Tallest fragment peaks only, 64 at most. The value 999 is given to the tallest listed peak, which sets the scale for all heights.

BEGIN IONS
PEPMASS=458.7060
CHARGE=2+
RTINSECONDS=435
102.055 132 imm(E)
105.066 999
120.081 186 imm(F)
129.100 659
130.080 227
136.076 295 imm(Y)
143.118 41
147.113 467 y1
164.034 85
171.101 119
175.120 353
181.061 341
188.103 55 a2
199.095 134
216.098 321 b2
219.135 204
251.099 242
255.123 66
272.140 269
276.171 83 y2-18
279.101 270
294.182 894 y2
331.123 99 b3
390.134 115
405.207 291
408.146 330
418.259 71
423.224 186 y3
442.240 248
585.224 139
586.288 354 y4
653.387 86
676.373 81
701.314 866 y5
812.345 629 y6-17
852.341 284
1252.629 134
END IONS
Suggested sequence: SQDYEFK (0.99)
Modified residues: none
Mass error: +0.0 ppm
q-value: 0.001
Neutral mass: 915.397 Da
Termini: one end was not made by the enzyme
Stretches of unproven order: S1-Q2

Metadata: Protein digestion was performed with trypsin.